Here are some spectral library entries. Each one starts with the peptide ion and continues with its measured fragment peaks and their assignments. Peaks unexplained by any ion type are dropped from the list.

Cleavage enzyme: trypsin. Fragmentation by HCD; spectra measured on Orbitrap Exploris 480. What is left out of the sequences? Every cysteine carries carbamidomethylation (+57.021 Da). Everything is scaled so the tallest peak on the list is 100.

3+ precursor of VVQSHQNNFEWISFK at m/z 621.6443
110.071	12	imm(H)
120.081	72	imm(F)
129.102	31	y1-H2O
147.113	29	y1
159.092	34	imm(W)
171.149	100	a2
199.144	27	b2
294.182	22	y2
381.213	43	y3
494.294	14	y4
680.376	34	y5
725.346	14	y11++
809.417	21	y6
823.889	12	y13-H2O++
824.388	23	y13-NH3++
907.436	13	b8
1184.570	12	y9
Probability: 0.99

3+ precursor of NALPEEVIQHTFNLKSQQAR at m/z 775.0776
110.071	5	imm(H)
120.081	6	imm(F)
158.092	31	a2
175.119	6	y1
186.087	52	b2
199.108	5	internal PE-CO
227.102	10	internal PE
281.160	6	b3-H2O
282.145	8	b3-NH3
299.171	39	b3
356.145	14	internal PEE
455.213	17	internal PEEV
568.298	5	internal PEEVI
589.304	10	y5
665.353	4	y11++
675.688	23	y17+++
696.354	5	internal PEEVIQ
717.399	7	y6
720.873	6	y12-NH3++
729.383	7	y12++
785.925	11	y13++
835.460	8	y14++
899.980	14	y15++
944.527	6	y8
964.501	8	y16++
1004.023	10	y17-H2O++
1004.519	17	y17-NH3++
1013.027	100	y17++
1069.566	7	y18++
1091.592	9	y9
1192.641	14	y10
1329.700	17	y11
1457.757	12	y12
1570.834	5	y13
Probability: 0.99